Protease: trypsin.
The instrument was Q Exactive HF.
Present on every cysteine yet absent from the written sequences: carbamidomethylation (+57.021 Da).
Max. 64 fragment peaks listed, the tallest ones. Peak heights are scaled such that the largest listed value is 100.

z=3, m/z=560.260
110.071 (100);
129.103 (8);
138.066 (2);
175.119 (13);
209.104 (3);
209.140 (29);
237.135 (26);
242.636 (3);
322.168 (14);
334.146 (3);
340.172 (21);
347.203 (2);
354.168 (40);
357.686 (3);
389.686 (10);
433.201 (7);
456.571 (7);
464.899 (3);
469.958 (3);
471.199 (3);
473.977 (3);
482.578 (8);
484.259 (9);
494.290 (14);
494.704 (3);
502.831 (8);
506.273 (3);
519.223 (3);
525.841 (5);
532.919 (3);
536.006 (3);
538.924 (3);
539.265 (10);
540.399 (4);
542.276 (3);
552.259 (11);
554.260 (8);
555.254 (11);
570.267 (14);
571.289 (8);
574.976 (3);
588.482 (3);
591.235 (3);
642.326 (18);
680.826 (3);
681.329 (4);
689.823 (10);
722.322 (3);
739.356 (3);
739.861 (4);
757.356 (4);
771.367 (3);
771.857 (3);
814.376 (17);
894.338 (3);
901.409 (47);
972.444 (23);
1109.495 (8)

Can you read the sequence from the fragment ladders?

The precursor at m/z 560.260, charge 3+, has a neutral mass of 1677.758 Da.

y-ion ladder, read starting at the C-terminus, from H2O plus a proton (19.018):
y1 175.119: +156.101 = R
y3 347.203: +172.084 = tentatively A + T, order unknown
y4 484.259: +137.056 = H
y5 571.289: +87.030 = S
y6 642.326: +71.037 = A
y7 757.356: +115.030 = D
y8 814.376: +57.020 = G
y9 901.409: +87.033 = S
y10 972.444: +71.035 = A
y11 1109.495: +137.051 = H
Last y -> MH+ (whole peptide): 569.27 = a gap that this step does not resolve

b series, N-terminal residue first, counted from a proton (1.007):
b2 237.135: +236.128 = tentatively H + V, order unknown
b4 471.199: +234.064 = tentatively M(+15.99) + S, order unknown
b5 570.267: +99.068 = V

These singly charged ions give only part of the sequence: [236.128][234.064]VHASGDASH[172.084]R.

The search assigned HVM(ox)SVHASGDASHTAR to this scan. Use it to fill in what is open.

236.128: HV, 236.127 by calculation
234.064: M(ox)S, 234.067 by calculation
172.084: TA, 172.085 by calculation
Peptide mass: 1677.764 Da (calculated).

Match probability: 99%
Peak assignments: 110.071 -> imm(H), 175.119 -> y1, 209.104 -> int(HA), 209.140 -> a2, 237.135 -> b2, 242.636 -> y4^2+, 347.203 -> y3, 354.168 -> b6^2+, 389.686 -> b7^2+, 433.201 -> b8^2+, 471.199 -> b4, 484.259 -> y4, 506.273 -> b5-CH4SO, 519.223 -> b10^2+, 538.924 -> precursor-CH4SO^3+, 542.276 -> a5, 552.259 -> b5-H2O, 554.260 -> precursor-H2O^3+, 555.254 -> y11^2+, 570.267 -> b5, 571.289 -> y5, 642.326 -> y6, 739.356 -> y7-H2O, 757.356 -> y7, 771.367 -> y15^2+, 814.376 -> y8, 901.409 -> y9, 972.444 -> y10, 1109.495 -> y11